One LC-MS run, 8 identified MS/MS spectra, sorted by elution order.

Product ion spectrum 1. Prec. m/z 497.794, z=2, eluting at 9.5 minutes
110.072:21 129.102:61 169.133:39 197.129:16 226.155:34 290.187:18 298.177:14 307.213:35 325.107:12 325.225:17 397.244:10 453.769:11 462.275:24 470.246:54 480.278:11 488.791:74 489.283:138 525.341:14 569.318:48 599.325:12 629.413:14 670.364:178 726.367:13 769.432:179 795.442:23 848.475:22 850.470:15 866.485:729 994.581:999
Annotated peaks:
470.246: y4
569.318: y5
670.364: y6
769.432: y7
866.485: y8
226.155: b2
325.225: b3
525.341: b5
848.475: y8-H2O
307.213: b3-H2O
488.791: prec-H2O 2+
489.283: prec-NH3 2+
994.581: prec
169.133: internal PV-CO
197.129: internal PV
298.177: internal PVT
397.244: internal PVTV
110.072: imm H
Proposed peptide: KPVTVHSRA - 99%

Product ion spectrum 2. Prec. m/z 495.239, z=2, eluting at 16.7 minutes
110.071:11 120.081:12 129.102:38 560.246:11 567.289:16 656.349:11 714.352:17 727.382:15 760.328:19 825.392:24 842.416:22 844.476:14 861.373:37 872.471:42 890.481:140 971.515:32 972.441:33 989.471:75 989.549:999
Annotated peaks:
560.246: y4
760.328: y6
861.373: y7
567.289: b5
714.352: b6
842.416: b7
825.392: b7-NH3
989.471: prec
110.071: imm H
120.081: imm F
Proposed peptide: KTAEHFQE - 90%

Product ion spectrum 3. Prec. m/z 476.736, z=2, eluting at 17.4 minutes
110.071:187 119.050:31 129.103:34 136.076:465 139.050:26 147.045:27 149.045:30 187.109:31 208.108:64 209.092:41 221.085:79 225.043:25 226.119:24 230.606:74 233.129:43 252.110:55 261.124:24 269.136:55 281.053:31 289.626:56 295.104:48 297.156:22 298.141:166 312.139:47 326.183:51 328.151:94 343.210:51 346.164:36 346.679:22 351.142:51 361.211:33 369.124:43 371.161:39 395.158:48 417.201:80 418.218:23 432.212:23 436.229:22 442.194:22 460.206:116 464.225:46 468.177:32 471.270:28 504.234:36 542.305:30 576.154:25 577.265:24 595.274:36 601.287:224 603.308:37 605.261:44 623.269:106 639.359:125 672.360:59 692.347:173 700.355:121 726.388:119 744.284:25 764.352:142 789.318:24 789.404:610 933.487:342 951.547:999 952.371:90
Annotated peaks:
326.183: y3
692.347: y7
346.679: y7 2+
789.404: y8
261.124: b2
764.352: b7
432.212: b8 2+
233.129: a2
226.119: internal PGA
464.225: internal PGATH
601.287: internal PGATHH
110.071: imm H
136.076: imm Y
Proposed peptide: YPGATHHVA - 99%

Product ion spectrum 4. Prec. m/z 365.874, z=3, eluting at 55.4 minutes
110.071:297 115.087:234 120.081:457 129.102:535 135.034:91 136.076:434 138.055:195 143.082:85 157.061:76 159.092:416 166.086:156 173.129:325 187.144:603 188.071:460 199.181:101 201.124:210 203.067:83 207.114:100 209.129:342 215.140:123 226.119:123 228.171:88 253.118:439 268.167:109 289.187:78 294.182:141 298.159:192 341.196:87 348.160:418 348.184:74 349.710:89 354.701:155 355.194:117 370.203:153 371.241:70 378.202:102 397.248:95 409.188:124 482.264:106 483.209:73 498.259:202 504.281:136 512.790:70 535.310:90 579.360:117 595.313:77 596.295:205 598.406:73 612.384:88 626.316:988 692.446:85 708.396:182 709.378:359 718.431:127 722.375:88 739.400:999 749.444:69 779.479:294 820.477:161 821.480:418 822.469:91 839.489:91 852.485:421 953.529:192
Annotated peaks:
498.259: y3
626.316: y4
739.400: y5
370.203: y5 2+
852.485: y6
953.529: y7
512.790: y8 2+
143.082: b2
722.375: y5-NH3
504.281: y8-NH3 2+
226.119: b3-H2O
115.087: a2
535.310: internal IQRH
110.071: imm H
159.092: imm W
Proposed peptide: AATLIQRHW - 99%

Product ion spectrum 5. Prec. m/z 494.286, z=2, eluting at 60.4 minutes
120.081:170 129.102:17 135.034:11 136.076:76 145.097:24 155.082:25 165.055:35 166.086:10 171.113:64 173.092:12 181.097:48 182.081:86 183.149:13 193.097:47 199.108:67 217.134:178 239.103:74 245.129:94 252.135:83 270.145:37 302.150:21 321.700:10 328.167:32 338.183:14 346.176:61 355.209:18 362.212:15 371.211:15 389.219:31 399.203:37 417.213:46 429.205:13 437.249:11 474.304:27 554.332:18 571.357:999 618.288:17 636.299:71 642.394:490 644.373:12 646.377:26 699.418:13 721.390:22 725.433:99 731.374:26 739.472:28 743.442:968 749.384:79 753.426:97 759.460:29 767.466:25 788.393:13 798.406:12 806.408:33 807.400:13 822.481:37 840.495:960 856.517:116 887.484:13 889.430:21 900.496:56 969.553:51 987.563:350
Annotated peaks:
474.304: y4
571.357: y5
642.394: y6
321.700: y6 2+
743.442: y7
840.495: y8
245.129: b2
346.176: b3
417.213: b4
554.332: y5-NH3
725.433: y7-H2O
822.481: y8-H2O
328.167: b3-H2O
399.203: b4-H2O
217.134: a2
389.219: a4
987.563: prec
145.097: internal TA-CO
155.082: internal TA-H2O
171.113: internal PT-CO
173.092: internal TA
181.097: internal PT-H2O
199.108: internal PT
252.135: internal PTA-H2O
270.145: internal PTA
355.209: internal PTR
120.081: imm F
Proposed peptide: FPTAPTRVV - 99%

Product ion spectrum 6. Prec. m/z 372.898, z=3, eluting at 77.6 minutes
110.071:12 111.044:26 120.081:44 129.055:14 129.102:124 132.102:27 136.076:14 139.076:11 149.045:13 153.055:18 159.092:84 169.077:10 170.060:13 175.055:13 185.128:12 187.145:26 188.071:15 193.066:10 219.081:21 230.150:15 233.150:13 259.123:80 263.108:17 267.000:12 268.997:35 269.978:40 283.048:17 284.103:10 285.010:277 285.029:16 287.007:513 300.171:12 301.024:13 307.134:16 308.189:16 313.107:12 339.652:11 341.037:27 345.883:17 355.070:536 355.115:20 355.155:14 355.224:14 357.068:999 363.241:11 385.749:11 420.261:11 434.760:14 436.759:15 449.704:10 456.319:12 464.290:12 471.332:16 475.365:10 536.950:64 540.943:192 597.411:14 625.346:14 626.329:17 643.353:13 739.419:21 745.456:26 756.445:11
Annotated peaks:
132.102: y1
233.150: y2
230.150: b2
471.332: b4
385.749: b6 2+
756.445: y6-H2O
159.092: imm W
Proposed peptide: KTIKLWNTL - 90%

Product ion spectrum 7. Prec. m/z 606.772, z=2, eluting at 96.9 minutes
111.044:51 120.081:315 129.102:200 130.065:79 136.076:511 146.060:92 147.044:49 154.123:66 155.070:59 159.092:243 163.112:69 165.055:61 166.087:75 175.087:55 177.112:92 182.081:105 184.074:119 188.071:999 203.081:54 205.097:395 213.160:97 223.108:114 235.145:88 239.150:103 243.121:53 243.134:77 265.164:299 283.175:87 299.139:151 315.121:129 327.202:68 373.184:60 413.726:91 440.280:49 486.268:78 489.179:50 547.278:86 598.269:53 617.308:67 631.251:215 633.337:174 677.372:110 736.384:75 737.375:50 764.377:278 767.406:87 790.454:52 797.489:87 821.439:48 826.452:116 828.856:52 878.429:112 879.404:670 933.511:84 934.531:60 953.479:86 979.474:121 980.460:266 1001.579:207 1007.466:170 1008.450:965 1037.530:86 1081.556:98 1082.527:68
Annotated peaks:
205.097: y1
373.184: b3
486.268: b4
633.337: b5
764.377: b6
879.404: b7
1008.450: b8
736.384: a6
120.081: imm F
159.092: imm W
Proposed peptide: RSEIFMDEW - 99%

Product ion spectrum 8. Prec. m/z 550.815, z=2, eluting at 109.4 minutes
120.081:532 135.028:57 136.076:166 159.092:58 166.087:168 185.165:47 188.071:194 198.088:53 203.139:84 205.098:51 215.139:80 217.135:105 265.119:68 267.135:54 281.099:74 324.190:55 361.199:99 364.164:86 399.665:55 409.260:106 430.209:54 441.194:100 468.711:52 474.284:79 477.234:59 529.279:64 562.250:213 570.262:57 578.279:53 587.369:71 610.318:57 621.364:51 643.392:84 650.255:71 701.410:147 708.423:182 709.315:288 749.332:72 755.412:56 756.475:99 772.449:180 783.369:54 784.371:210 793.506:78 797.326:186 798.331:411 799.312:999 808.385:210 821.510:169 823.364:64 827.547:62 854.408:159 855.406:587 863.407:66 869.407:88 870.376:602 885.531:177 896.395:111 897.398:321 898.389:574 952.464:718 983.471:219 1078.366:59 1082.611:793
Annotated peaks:
205.098: y1
361.199: y2
474.284: y3
587.369: y4
701.410: y5
772.449: y6
885.531: y7
198.088: b2-H2O
610.318: b6-NH3
159.092: imm W
Proposed peptide: QSLANLIRW - 90%

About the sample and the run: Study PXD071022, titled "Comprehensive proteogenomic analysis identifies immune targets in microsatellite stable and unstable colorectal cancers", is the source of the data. Sample: Homo sapiens. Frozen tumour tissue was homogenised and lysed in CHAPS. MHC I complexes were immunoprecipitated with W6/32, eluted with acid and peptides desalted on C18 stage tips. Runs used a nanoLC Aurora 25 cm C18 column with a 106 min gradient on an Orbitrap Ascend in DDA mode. The sample: material: primary tumor tissue (colon); clinical group: colorectal adenocarcinoma; extract: HLA class I peptides (W6/32 immunoprecipitation). Digestion protocol: none (no protease). Spectra were acquired on Orbitrap Ascend.